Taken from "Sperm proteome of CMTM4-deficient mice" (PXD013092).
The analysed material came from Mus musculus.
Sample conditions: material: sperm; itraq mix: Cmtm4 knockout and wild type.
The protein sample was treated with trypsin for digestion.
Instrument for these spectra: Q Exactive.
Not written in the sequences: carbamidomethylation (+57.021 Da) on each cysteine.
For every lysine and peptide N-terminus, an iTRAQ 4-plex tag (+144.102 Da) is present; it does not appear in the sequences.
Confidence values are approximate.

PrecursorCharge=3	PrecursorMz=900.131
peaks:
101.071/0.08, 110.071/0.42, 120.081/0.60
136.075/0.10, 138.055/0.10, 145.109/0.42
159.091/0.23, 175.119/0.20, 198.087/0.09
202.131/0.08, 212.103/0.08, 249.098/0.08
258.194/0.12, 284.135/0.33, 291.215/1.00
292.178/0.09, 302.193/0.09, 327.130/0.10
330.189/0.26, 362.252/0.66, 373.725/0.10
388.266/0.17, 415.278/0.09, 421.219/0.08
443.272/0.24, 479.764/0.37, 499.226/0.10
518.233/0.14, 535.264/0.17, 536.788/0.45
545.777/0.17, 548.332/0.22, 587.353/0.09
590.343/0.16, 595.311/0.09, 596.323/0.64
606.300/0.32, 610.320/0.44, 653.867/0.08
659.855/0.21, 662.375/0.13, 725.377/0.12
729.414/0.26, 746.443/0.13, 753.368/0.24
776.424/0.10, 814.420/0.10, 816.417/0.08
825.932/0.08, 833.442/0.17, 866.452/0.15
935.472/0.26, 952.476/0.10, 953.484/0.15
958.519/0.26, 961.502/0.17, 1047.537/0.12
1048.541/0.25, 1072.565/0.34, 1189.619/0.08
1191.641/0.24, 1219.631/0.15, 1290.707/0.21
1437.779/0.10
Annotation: 291.215 = y1+ +K, 362.252 = y2+ +A, 548.332 = y3+ +W, 662.375 = y4+ +N, 776.424 = y5+ +N, 833.442 = y6+ +G, 961.502 = y8+ +GA, 202.131 = b1+ +G, 330.189 = b2+ +Q, 443.272 = b3+ +I, 590.343 = b4+ +F, 746.443 = b5+ +R, 373.725 = b5++, 958.519 = b7+ +PD, 479.764 = b7++, 1072.565 = b8+ +N, 536.788 = b8++, 1219.631 = b9+ +F, 610.320 = b9++, 659.855 = b10++ +V, 825.932 = b13++ +FGQ, 816.417 = y6-NH3+, 729.414 = b5-NH3+, 302.193 = a2+, 415.278 = a3+, 1191.641 = a9+, 327.130 = int PDN, 101.071 = imm. Q, 120.081 = imm. F, 159.091 = imm. W, 145.109 = cleaved tag
Best candidate: GQIFRPDNFVFGQSGAGNNWAK
Estimated confidence: almost certain
Alternative assignments: n/a
Modified residues: only the fixed ones | Chemical formula: C117[13C]6H180N34[15N]2O33 | Theoretical neutral mass: 2697.3656 Da | Bond coverage: 17 of 21 | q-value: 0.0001 | Observed mass: 2697.371 Da | Termini: one end was not made by the enzyme | Order taken from the database: P6-D7, F11-Q13, G15-A16